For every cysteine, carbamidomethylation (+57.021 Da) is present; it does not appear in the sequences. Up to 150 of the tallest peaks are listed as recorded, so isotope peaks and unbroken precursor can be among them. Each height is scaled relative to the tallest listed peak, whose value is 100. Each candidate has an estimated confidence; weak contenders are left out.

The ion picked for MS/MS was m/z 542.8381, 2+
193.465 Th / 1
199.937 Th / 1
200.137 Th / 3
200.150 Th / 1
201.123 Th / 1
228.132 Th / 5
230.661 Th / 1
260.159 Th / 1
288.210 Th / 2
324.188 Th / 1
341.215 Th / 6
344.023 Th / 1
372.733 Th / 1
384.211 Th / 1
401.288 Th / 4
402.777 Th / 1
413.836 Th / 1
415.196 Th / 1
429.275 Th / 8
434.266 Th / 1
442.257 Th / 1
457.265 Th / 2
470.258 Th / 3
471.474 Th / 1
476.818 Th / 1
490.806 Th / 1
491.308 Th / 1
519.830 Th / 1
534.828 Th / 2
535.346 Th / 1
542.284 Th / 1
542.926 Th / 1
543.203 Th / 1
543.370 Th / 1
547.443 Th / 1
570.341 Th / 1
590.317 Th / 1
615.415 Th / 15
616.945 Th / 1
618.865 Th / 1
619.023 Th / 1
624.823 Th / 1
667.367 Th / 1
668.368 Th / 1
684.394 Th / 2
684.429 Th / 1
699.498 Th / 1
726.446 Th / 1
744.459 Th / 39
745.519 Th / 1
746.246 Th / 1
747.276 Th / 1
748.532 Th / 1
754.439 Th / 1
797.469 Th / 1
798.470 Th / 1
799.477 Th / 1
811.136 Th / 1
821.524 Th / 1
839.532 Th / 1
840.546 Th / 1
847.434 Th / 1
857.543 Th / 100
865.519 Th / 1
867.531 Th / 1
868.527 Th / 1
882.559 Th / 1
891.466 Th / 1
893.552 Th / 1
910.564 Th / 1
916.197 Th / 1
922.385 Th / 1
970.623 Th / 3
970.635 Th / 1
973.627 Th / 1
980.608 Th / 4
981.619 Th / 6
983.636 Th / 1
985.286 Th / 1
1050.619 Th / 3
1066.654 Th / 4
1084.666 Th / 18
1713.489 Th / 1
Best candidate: NILEK[+86.0368]ILR
Confidence in the match: strong, 85%
Other candidates: NLLEK[+86.0368]LLR (very weak, 5%)
These differ only by I and L, which have the same mass.
Mods: hydroxyisobutyrylation on K5 | Molecular formula: C49H89N13O14 | Theoretical neutral mass: 1083.6652 Da | Precursor error: -3.3 ppm | Explained intensity: 82% | Bond coverage: 7 of 7 | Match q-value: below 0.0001 | Precursor neutral mass: 1083.662 Da | Order not fixed by the main ion series: none
Annotated peaks for the first candidate:
857.543  y6
744.459  y5
1084.666  p
615.415  y4
429.275  y6^2
341.215  b3
228.132  b2
401.288  y3
200.137  a2
970.623  y7
470.258  b4
684.394  b5
457.265  int. LEK[+86.0368]
839.532  y6-H2O
910.564  b7
324.188  b3-NH3
667.367  b5-NH3
726.446  y5-H2O
476.818  y7-H2O^2
372.733  y5^2
798.470  b6+i
797.469  b6
882.559  a7

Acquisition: The sample originates from Mus musculus. Protease for the digest: trypsin. Which instrument? timsTOF Pro. Processing: isotope clusters collapsed and converted to charge 1; other peaks left as measured.